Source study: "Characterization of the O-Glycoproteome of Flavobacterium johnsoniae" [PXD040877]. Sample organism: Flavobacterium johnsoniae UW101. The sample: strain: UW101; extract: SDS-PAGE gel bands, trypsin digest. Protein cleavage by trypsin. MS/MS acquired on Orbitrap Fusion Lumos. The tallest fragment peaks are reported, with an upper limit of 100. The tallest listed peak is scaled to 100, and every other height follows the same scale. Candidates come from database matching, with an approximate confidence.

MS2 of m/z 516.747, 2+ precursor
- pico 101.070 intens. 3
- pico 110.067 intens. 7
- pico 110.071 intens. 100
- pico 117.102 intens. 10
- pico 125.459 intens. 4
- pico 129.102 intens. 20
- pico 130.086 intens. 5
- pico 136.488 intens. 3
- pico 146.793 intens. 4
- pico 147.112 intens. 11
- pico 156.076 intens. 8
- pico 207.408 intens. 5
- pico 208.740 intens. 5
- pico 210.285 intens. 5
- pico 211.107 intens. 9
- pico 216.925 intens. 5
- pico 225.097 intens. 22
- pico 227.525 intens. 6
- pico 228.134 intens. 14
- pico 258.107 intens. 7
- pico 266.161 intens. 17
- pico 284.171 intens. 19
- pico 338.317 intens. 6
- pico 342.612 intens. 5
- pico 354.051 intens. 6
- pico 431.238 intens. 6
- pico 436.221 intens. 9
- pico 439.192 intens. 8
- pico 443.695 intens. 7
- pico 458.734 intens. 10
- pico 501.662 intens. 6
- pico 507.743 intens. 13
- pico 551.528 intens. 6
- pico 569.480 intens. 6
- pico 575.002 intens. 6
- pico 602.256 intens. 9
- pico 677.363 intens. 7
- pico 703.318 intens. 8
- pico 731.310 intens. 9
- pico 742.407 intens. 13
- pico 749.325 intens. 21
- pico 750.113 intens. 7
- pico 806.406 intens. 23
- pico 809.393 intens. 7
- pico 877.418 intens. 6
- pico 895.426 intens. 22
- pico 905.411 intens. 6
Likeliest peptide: HSVDYFHK [0.99]
Modified residues: none | Chemical formula: C48H65N13O13 | Cleavages seen: 6 of 7 | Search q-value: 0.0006 | Taxon: Flavobacterium johnsoniae | Measured neutral mass: 1031.479 Da
Annotation: 110.071 (Imm-H), 129.102 (y1-H2O+), 130.086 (y1-NH3+), 147.112 (y1+), 225.097 (b2+), 266.161 (y2-H2O+), 284.171 (y2+), 431.238 (y3+), 439.192 (b4+), 443.695 (b7++), 507.743 (precursor-H2O++), 602.256 (b5+), 731.310 (b6-H2O+), 749.325 (b6+), 877.418 (y7-H2O+), 895.426 (y7+)